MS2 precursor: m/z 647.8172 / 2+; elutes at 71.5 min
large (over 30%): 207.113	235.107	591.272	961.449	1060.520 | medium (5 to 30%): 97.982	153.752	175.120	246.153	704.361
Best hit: SFVEQLSEEAR
Posterior probability: 0.99
PTMs: none
Chemical formula: C55H87N15O21
Monoisotopic mass: 1293.6201 Da
Mass error: -0.2 ppm
Intensity explained: 93%
Bonds covered: 6 of 10
Residues the ladder does not order: S1-F2, E4-Q5, S7-E9
Peak annotations: 961.449 [y8], 207.113 [a2], 235.107 [b2], 591.272 [b5], 1060.520 [y9], 704.361 [b6], 246.153 [y2], 175.120 [y1]

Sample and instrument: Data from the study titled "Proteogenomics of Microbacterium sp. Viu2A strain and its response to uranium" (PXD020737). Biological source: Microbacterium sp. Sample details: strain: Viu2A. Protease used: trypsin. The instrument in this experiment was Q Exactive HF.